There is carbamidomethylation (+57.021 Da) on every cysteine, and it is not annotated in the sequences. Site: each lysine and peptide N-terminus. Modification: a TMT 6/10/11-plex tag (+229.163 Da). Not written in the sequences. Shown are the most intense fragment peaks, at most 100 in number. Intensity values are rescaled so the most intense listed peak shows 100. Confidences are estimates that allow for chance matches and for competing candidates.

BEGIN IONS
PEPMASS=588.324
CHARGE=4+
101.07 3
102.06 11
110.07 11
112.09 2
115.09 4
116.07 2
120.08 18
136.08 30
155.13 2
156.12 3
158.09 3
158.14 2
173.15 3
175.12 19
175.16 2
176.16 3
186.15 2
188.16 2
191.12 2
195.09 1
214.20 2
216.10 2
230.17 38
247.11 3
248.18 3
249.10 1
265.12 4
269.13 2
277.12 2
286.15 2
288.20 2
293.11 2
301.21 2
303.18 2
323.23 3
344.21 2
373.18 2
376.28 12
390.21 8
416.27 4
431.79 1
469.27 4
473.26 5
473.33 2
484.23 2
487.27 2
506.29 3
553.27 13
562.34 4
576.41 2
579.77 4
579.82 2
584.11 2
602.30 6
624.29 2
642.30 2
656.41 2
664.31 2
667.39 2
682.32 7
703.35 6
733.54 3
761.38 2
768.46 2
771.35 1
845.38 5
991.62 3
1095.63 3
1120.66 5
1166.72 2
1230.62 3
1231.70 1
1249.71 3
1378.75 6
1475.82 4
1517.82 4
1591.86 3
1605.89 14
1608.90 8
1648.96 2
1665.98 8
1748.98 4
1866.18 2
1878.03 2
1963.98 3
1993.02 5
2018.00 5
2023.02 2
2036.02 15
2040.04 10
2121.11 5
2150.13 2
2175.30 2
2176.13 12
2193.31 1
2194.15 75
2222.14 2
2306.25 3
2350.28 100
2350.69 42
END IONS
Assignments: 102.06 immonium E; 112.09 immonium R-NH3; 230.17 tag ion; 344.21 b1; 376.28 y1; 431.79 y3++; 473.26 b2; 602.30 b3; 703.35 b4; 733.54 y2; 991.62 y4; 1120.66 y5; 1230.62 b8; 1231.70 y6-H2O; 1249.71 y6; 1378.75 y7; 1517.82 y8-NH3; 1748.98 y10; 1878.03 y11; 2350.28 precursor
Peptide call: NEETLREEEEEKK
ID confidence: highly likely, 90%
Could also be: none found
Modifications: only the fixed ones; Monoisotopic mass: 2349.2632 Da; Intensity explained: 32%; Cleavages seen: 11 of 12; Protein match: Small ribosomal subunit protein mS25 (MRPS25, P82663); Location: 109-121; Neutral mass: 2349.267 Da; Residues the ladder does not order: L5-R6

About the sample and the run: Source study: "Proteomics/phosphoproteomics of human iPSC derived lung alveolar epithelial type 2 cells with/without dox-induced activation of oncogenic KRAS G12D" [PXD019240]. Taxonomy: Homo sapiens. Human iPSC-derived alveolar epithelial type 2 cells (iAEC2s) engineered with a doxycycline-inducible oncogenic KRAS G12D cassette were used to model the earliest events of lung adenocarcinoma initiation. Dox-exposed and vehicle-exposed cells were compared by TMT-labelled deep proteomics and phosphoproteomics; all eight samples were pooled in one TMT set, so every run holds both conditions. The sample: strain: iPSC line with NKX2-1 GFP and SFTPC tdTomato reporters; material: iPSC-derived alveolar epithelial type 2 cells; genotype: doxycycline-inducible KRAS G12D in AAVS1; extract: whole proteome; tmt mix: doxycycline vs vehicle. Protein cleavage by trypsin. The mass spectrometer used for acquisition was Q Exactive HF-X. Fragment peaks have been charge-reduced to 1+ wherever their charge could be determined.